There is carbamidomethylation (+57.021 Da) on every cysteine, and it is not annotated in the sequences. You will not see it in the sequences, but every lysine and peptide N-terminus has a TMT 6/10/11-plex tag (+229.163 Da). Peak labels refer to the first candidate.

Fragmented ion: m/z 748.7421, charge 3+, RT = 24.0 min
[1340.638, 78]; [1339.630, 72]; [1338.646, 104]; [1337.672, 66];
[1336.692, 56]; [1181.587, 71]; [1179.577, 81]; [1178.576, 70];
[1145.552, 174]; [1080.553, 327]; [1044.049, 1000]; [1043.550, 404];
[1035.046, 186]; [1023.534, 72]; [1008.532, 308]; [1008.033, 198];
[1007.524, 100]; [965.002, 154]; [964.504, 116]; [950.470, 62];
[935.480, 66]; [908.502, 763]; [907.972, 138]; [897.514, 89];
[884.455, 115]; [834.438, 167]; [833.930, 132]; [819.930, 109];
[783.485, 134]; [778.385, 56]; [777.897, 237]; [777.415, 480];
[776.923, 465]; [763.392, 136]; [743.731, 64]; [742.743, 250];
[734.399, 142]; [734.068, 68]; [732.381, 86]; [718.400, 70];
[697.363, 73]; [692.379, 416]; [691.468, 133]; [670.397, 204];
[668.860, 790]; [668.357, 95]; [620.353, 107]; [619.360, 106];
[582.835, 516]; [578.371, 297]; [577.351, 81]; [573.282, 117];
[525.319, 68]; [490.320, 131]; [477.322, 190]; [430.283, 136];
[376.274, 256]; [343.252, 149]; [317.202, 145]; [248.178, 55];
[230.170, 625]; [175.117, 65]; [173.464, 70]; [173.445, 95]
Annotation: 376.274: y1 +K, 477.322: y2 +T, 578.371: y3 +T, 908.502: y6 +GCI, 1023.534: y7 +D, 1080.553: y8 +G, 776.923: y10++ +KD, 834.438: y11++ +D, 907.972: y12++ +F, 964.504: y13++ +L, 317.202: b1 +S, 430.283: b2 +L, 577.351: b3 +F, 692.379: b4 +D, 525.319: b5++ +K, 582.835: b6++ +D, 1336.692: b8 +GD, 668.860: b8++, 697.363: b9++ +G, 833.930: b11++ +CI, 884.455: b12++ +T, 1178.576: y9-NH3, 742.743: prec-H2O+++, 230.170: intact tag, 965.002: y13++ 13C, 1179.577: y9-NH3 13C
Best candidate: SLFDKDGDGCITTK (99%)
PTMs: only the fixed ones
Theoretical neutral mass: 2243.2076 Da
Error: -1.4 ppm
Share of listed intensity explained: 52%
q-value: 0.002
Precursor neutral mass: 2243.204 Da
Specificity: one end was not made by the enzyme
Residues whose order the peaks leave open: C10-I11

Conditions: Sample from Arabidopsis thaliana. Sample conditions: material: seedling. Enzyme used for proteolysis: trypsin. Precursors were fragmented using HCD; instrument: Q Exactive.